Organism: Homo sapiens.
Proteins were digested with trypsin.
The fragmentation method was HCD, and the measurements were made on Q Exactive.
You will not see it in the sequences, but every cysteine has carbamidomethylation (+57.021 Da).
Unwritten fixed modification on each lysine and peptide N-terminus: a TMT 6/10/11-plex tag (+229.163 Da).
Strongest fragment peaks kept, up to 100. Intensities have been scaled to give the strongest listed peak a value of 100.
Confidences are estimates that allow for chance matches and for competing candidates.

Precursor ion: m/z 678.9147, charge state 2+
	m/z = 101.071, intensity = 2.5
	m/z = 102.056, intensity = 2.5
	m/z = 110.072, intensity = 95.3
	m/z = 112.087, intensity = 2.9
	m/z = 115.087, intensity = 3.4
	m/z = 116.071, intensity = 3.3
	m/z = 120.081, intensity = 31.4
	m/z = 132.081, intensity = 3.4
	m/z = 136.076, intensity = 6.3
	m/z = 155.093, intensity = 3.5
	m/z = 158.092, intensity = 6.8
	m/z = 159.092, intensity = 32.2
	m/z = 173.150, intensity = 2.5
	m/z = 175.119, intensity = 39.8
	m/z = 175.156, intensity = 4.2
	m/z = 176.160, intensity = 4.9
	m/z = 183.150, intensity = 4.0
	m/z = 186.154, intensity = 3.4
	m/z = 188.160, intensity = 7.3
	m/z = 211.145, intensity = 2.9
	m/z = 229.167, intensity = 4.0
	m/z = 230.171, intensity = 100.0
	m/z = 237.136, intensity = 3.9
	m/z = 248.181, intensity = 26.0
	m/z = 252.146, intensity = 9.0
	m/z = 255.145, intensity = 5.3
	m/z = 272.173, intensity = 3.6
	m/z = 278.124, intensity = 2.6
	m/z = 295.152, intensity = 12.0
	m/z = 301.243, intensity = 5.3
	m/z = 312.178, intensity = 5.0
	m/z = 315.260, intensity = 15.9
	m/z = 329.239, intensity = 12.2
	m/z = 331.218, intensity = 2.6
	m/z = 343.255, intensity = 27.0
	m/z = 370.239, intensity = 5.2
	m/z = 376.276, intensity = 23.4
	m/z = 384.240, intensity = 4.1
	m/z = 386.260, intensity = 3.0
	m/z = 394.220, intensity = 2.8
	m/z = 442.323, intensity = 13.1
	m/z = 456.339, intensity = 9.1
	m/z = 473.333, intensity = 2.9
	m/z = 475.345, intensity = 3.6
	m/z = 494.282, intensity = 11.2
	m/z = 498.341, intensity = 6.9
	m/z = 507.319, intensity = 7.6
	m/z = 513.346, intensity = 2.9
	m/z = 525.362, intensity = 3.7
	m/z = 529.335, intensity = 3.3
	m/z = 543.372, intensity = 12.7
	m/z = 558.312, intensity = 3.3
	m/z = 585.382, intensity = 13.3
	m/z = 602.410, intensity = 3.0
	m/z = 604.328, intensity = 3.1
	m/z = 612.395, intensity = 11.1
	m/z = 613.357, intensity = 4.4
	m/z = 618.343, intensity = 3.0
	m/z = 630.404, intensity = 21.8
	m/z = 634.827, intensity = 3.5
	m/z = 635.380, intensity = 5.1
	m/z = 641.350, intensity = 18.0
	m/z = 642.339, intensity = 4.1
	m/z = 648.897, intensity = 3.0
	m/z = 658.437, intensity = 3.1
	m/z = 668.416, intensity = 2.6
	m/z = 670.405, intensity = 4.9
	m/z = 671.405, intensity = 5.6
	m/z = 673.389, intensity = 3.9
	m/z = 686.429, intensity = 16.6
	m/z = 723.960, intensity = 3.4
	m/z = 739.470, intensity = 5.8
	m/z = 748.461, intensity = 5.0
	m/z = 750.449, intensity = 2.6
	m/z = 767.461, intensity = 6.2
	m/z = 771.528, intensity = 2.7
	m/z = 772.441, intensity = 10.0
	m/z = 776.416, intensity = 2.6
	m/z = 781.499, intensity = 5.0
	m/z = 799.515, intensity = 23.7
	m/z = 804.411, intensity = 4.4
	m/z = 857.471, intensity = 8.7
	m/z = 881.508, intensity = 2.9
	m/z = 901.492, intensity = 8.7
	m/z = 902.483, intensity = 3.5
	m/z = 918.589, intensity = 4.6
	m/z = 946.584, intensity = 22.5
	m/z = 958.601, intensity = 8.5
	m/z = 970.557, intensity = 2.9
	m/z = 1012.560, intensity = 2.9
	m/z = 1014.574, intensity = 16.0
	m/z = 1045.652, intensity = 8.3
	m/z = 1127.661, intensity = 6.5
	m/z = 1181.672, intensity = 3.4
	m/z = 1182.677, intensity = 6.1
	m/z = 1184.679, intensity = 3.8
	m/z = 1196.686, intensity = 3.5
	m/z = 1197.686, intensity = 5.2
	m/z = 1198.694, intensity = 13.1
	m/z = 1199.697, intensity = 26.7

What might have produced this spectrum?
LLETLFVHR
Posterior probability: 0.99
Alternatives: nothing close

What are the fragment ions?
102.056	imm. E
110.072	imm. H
112.087	imm. R-NH3
120.081	imm. F
158.092	y1-NH3
175.119	y1
230.171	cleaved tag
295.152	y2-NH3
312.178	y2
315.260	a1
343.255	b1
394.220	y3-NH3
456.339	b2
558.312	y4
585.382	b3
658.437	a4
668.416	b4-H2O
670.405	parent-NH3++
671.405	y5
686.429	b4
772.441	y6
781.499	b5-H2O
799.515	b5
901.492	y7
918.589	a6
946.584	b6
1014.574	y8
1045.652	b7
Apparently also in the isolation window: IVGGWDLLPR (2+, m/z 677.91): y2 272.173, b2 442.323, y4 498.341, b6 857.471, b7 970.557, y9 1012.560